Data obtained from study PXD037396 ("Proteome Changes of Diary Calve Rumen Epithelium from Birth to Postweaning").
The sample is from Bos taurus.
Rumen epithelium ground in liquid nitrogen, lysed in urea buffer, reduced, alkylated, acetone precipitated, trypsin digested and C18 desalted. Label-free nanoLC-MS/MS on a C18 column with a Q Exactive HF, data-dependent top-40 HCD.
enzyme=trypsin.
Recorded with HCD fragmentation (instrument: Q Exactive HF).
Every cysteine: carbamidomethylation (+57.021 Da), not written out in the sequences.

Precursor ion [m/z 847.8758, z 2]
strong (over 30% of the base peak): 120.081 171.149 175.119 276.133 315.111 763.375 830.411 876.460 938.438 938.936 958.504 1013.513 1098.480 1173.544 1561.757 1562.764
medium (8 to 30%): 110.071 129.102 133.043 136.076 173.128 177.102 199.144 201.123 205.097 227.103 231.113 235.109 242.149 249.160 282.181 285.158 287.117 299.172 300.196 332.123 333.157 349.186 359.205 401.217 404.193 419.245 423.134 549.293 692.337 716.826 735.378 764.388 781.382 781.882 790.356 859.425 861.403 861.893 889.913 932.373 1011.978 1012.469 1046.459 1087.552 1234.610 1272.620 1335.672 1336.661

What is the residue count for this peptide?
Residues: 14.

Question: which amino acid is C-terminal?
Arginine, R.

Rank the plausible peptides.
N(deam)FCVCHLATGDMLR [firm]

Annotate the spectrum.
175.119,y1
419.245,y3
692.337,y6
763.375,y7
876.460,y8
1013.513,y9
1173.544,y10
1272.620,y11
716.826,y12²⁺
790.356,y13²⁺
423.134,b3
932.373,b7
859.425,y8-NH3
235.109,a2
110.071,immonium H
120.081,immonium F
133.043,immonium C(cam)

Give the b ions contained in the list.
b3 and b7.

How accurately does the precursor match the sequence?
Using the theoretical m/z of 847.8760, one obtains an error of -0.2 ppm.

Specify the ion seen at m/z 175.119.
m/z 175.119 represents y1, namely the last residue (R), charge 1+.

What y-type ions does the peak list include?
y1, y3, y6, y7, y8, y9, y10, y11, y12 and y13.